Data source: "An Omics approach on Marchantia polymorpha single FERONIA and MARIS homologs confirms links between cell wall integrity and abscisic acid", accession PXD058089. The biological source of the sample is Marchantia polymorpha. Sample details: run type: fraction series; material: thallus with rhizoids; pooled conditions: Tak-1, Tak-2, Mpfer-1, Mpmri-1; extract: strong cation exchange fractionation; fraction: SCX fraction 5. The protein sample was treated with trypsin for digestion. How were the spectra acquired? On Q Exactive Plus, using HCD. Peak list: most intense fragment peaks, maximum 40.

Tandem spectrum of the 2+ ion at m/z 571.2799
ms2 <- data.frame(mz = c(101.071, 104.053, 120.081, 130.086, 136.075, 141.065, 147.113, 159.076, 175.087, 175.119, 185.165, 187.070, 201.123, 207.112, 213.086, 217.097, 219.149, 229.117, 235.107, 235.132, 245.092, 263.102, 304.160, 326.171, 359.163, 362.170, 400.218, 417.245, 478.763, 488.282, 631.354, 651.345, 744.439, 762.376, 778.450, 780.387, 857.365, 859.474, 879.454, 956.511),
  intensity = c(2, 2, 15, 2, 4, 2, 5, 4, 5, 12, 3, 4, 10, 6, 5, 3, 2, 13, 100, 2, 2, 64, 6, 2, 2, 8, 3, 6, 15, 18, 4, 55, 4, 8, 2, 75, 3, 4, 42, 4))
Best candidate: DFVEYALER
Probability correct: 99%
Alternative assignments: none in contention
Calculated monoisotopic mass: 1140.5451 Da; Share of listed intensity explained: 84%; Backbone bonds with an ion: 7 of 8; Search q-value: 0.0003; Measured neutral mass: 1140.545 Da
Peak assignments:
175.119 → y1+
304.160 → y2+
417.245 → y3+
488.282 → y4+
651.345 → y5+
780.387 → y6+
879.454 → y7+
263.102 → b2+
362.170 → b3+
400.218 → y3-NH3+
762.376 → y6-H2O+
245.092 → b2-H2O+
235.107 → a2+
201.123 → internal-VE-CO
229.117 → internal-VE
120.081 → Imm-F
136.075 → Imm-Y